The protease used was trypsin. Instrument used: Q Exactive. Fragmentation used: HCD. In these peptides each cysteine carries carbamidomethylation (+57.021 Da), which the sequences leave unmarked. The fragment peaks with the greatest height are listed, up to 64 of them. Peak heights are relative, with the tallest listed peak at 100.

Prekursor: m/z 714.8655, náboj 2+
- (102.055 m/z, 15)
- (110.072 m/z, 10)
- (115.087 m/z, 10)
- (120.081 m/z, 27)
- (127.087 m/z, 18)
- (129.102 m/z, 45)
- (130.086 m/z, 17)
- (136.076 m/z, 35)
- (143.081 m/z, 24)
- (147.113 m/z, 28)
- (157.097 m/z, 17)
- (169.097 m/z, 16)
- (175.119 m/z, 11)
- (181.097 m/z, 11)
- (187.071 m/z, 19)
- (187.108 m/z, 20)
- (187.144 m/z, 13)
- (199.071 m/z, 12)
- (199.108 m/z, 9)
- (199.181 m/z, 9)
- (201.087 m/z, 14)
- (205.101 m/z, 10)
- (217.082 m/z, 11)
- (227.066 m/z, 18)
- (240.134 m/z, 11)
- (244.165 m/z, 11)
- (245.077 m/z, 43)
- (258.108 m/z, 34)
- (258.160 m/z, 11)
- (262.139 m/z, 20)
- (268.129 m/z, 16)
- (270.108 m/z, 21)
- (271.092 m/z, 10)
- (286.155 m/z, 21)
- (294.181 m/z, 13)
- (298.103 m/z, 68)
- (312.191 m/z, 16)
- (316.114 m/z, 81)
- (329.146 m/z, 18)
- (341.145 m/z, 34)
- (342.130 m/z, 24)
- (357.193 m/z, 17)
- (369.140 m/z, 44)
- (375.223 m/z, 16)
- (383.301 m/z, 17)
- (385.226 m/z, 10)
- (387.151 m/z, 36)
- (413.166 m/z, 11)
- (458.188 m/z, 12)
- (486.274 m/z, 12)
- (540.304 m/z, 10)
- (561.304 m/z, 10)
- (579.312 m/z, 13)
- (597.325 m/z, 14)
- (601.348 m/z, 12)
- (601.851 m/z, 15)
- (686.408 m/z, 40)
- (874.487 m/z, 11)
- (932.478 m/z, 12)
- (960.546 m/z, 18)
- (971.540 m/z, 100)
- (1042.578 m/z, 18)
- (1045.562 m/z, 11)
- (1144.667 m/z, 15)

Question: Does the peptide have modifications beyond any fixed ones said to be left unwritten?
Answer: Nope.

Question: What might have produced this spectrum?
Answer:
* EDAAAPSTPTIIDK	0.99

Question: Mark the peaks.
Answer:
y1	147.113
y2	262.139
y3	375.223
y6	686.408
y8	874.487
y9	971.540
y9^2	486.274
y10	1042.578
b2	245.077
b3	316.114
b4	387.151
b5	458.188
y1-18	129.102
y1-17	130.086
y7-18^2	385.226
b2-18	227.066
b3-18	298.103
b4-18	369.140
a1	102.055
a2	217.082
AA-28 internal	115.087
AA internal	143.081
AP internal	169.097
TP-18 internal	181.097
DA internal	187.071
TP internal	199.108
AAP internal	240.134
DAA internal	258.108
PTI-18 internal	294.181
PTI internal	312.191
DAAA internal	329.146
PTIID internal	540.304
PSTPTI internal	597.325

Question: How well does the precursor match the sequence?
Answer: The mass error is +1.4 ppm, as the calculated m/z is 714.8645.